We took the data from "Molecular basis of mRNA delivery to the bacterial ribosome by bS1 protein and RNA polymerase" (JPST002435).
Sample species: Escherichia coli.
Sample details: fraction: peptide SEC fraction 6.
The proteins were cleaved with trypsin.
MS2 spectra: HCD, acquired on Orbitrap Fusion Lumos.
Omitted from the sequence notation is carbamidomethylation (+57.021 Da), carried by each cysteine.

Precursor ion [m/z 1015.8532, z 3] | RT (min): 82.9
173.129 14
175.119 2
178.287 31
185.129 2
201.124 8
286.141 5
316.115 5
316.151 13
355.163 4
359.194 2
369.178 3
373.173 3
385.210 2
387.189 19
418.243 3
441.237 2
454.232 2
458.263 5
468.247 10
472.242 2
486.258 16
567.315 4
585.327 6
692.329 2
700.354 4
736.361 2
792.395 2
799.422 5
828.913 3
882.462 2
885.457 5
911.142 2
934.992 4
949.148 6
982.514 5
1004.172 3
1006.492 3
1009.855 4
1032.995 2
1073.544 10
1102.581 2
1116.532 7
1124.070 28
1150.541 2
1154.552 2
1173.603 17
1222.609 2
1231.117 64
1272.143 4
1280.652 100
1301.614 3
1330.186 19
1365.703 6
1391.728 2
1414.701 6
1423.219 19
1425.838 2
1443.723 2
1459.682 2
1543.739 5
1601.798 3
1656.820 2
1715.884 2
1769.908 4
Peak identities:
175.119  y1
418.243  y3
1116.532  y9
1301.614  y11
1414.701  y12
1543.739  y13
1656.820  y14
828.913  y14²⁺
1769.908  y15
885.457  y15²⁺
934.992  y16²⁺
1073.544  y18²⁺
1124.070  y19²⁺
1173.603  y20²⁺
1231.117  y21²⁺
1280.652  y22²⁺
1330.186  y23²⁺
1365.703  y24²⁺
1423.219  y25²⁺
949.148  y25³⁺
201.124  b2
316.151  b3
387.189  b4
486.258  b5
585.327  b6
700.354  b7
799.422  b8
1222.609  y21-NH3²⁺
1272.143  y22-NH3²⁺
369.178  b4-H2O
468.247  b5-H2O
567.315  b6-H2O
882.462  b9-H2O
173.129  a2
359.194  a4
458.263  a5
1009.855  p-H2O³⁺
286.141  internal DAV
385.210  internal DAVV
Suggested sequence: SIDAVVDVTNYVLLELGQPMHAFDKDR - high
Mods: none; Precursor error: +3.3 ppm; Intensity explained: 83%; Bonds covered: 17 of 26; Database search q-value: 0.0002; Protein's organism: Escherichia coli; Order taken from the database: S1-I2, N10-Y11, G17-Q18, P19-D24, K25-D26